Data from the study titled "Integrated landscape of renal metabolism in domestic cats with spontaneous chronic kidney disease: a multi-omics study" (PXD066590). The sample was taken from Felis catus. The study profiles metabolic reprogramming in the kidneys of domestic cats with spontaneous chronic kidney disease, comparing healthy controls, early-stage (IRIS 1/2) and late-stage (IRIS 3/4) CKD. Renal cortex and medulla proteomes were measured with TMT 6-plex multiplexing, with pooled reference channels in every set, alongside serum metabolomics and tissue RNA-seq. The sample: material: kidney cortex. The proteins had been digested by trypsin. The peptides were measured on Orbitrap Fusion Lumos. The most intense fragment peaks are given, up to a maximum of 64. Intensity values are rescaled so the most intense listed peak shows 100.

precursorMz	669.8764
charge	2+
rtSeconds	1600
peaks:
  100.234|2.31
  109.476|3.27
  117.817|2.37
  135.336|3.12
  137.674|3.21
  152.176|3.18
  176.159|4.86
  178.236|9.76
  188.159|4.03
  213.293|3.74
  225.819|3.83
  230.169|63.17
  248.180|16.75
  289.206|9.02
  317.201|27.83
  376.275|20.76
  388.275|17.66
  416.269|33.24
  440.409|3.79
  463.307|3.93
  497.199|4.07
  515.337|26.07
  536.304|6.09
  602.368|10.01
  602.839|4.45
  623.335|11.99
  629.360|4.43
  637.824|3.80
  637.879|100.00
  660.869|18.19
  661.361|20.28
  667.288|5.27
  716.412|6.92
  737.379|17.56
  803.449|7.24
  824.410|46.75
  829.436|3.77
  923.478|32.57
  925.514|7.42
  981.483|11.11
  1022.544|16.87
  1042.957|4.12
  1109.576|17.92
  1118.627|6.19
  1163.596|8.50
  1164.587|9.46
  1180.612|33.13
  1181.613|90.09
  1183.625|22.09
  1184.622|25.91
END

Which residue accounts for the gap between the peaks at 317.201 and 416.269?
Observed 99.068, residue mass 99.068, matched to valine (V).

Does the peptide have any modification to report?
Yes. What should be reported: a TMT 6/10/11-plex tag on the N-terminus, carbamidomethylation on C7 and a TMT 6/10/11-plex tag on K8.

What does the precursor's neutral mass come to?
In daltons, 1337.738, from (m/z − 1.00728) × 2.

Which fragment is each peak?
376.275: y1 +K(tmt)
536.304: y2 +C(cam)
623.335: y3 +S
737.379: y4 +N
824.410: y5 +S
923.478: y6 +V
1022.544: y7 +V
317.201: b1 +(tmt)-S
416.269: b2 +V
515.337: b3 +V
602.368: b4 +S
716.412: b5 +N
803.449: b6 +S
289.206: a1
388.275: a2
660.869: precursor-H2O 2+
661.361: precursor-NH3 2+
230.169: intact tag

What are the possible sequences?
* (tmt)-SVVSNSC(cam)K(tmt) - very strong